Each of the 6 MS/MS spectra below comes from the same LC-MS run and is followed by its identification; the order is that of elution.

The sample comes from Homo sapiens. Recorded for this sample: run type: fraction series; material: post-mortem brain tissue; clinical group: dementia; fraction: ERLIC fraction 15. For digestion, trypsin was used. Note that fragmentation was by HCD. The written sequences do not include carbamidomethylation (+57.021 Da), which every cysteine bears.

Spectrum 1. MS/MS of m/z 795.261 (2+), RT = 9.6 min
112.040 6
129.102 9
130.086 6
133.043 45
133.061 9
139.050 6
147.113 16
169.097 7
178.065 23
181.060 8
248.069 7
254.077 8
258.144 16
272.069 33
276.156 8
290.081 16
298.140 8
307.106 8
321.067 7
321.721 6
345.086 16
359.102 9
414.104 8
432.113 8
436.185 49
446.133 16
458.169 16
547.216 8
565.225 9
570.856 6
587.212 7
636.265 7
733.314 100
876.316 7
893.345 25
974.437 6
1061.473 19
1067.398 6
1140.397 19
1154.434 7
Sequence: (+42.01)-SCCSCCPAECEK
Estimated probability: 0.99
Species: Homo sapiens
Measured neutral mass: 1588.507 Da
Interpreted peaks: 147.113 = y1 | 276.156 = y2 | 436.185 = y3 | 565.225 = y4 | 636.265 = y5 | 733.314 = y6 | 893.345 = y7 | 1140.397 = y9 | 290.081 = b2 | 129.102 = y1-H2O | 130.086 = y1-NH3 | 258.144 = y2-H2O | 547.216 = y4-H2O | 876.316 = y7-NH3 | 272.069 = b2-H2O | 169.097 = internal PA | 248.069 = internal CS | 298.140 = internal PAE | 321.067 = internal CC | 458.169 = internal CPAE | 587.212 = internal PAECE | 133.043 = C(cam) immonium

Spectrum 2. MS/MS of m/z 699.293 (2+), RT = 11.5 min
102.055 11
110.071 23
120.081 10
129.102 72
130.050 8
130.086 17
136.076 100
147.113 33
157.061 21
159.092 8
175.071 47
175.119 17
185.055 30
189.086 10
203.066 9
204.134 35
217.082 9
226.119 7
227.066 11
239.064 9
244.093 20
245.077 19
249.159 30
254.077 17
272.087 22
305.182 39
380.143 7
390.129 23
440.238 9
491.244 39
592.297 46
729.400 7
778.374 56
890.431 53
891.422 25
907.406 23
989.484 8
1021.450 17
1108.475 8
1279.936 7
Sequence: N(+0.98)SSSNEWTGETGK
Estimated probability: 0.99
Species: Homo sapiens
Measured neutral mass: 1396.571 Da
Interpreted peaks: 147.113 = y1 | 204.134 = y2 | 305.182 = y3 | 491.244 = y5 | 592.297 = y6 | 778.374 = y7 | 907.406 = y8 | 1021.450 = y9 | 1108.475 = y10 | 203.066 = b2 | 129.102 = y1-H2O | 130.086 = y1-NH3 | 185.055 = b2-H2O | 272.087 = b3-H2O | 175.071 = a2 | 244.093 = internal NE | 102.055 = E immonium | 159.092 = W immonium

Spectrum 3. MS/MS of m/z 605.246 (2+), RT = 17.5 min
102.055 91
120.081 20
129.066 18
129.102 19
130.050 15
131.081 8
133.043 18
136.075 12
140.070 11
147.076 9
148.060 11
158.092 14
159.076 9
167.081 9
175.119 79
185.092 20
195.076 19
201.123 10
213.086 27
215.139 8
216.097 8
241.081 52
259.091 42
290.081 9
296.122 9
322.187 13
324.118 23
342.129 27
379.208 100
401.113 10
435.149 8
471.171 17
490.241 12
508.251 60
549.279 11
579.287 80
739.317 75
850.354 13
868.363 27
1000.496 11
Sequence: (-17.03)-QTEECAEGFR
Estimated probability: 0.99
Species: Homo sapiens
Measured neutral mass: 1208.477 Da
Interpreted peaks: 175.119 = y1 | 322.187 = y2 | 379.208 = y3 | 508.251 = y4 | 579.287 = y5 | 739.317 = y6 | 868.363 = y7 | 213.086 = b2 | 342.129 = b3 | 471.171 = b4 | 158.092 = y1-NH3 | 490.241 = y4-H2O | 850.354 = y7-H2O | 195.076 = b2-H2O | 324.118 = b3-H2O | 185.092 = a2 | 241.081 = internal EE-H2O | 259.091 = internal EE | 290.081 = internal EC | 102.055 = E immonium | 120.081 = F immonium | 133.043 = C(cam) immonium

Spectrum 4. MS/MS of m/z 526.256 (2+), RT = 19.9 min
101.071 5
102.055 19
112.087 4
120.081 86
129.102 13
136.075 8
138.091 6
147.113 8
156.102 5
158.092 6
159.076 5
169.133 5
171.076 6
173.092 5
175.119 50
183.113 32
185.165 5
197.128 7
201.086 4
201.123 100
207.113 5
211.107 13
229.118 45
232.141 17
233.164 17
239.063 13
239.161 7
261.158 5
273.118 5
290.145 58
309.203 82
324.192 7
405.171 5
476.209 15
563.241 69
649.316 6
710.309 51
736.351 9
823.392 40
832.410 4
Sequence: Q(+0.98)VLFSADDR
Estimated probability: 0.99
Species: Homo sapiens
Measured neutral mass: 1050.497 Da
Interpreted peaks: 175.119 = y1 | 290.145 = y2 | 405.171 = y3 | 476.209 = y4 | 563.241 = y5 | 710.309 = y6 | 823.392 = y7 | 229.118 = b2 | 158.092 = y1-NH3 | 273.118 = y2-NH3 | 211.107 = b2-H2O | 324.192 = b3-H2O | 102.055 = a1 | 201.123 = a2 | 159.076 = internal SA | 233.164 = internal LF-CO | 261.158 = internal LF | 112.087 = R-NH3 immonium | 120.081 = F immonium

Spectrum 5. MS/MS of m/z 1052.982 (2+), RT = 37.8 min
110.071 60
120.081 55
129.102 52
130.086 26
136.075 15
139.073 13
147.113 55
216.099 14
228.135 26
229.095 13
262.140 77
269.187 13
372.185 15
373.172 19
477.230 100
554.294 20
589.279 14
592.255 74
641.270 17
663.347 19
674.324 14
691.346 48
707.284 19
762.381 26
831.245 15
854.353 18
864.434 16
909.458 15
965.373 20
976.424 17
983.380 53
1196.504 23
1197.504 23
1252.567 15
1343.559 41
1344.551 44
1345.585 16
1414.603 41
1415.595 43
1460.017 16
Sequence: (+42.01)-ILNNGHAFNVEFDDSQDK
Estimated probability: 0.99
Species: Homo sapiens
Measured neutral mass: 2103.949 Da
Interpreted peaks: 147.113 = y1 | 262.140 = y2 | 477.230 = y4 | 592.255 = y5 | 707.284 = y6 | 854.353 = y7 | 1196.504 = y10 | 1343.559 = y11 | 1414.603 = y12 | 269.187 = b2 | 554.294 = b5 | 691.346 = b6 | 762.381 = b7 | 909.458 = b8 | 129.102 = y1-H2O | 130.086 = y1-NH3 | 372.185 = y3-H2O | 373.172 = y3-NH3 | 965.373 = y8-H2O | 674.324 = b6-NH3 | 216.099 = internal SQ | 228.135 = internal LN | 229.095 = internal NN | 110.071 = H immonium | 120.081 = F immonium | 1197.504 = y10 M+1 | 1344.551 = y11 M+1 | 1415.595 = y12 M+1

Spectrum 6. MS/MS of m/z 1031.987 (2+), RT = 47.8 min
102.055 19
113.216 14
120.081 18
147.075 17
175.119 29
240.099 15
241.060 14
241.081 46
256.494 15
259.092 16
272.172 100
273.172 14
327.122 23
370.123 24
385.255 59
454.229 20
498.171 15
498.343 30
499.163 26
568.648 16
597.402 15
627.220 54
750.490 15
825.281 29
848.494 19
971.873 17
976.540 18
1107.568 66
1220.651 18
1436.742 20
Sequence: (-17.03)-QEEEQSEIMEYSVLLPR
Estimated probability: 0.99
Species: Homo sapiens
Measured neutral mass: 2061.959 Da
Interpreted peaks: 175.119 = y1 | 272.172 = y2 | 385.255 = y3 | 498.343 = y4 | 597.402 = y5 | 976.540 = y8 | 1107.568 = y9 | 1220.651 = y10 | 1436.742 = y12 | 241.081 = b2 | 370.123 = b3 | 499.163 = b4 | 627.220 = b5 | 825.281 = b7-H2O | 259.092 = internal EE | 102.055 = E immonium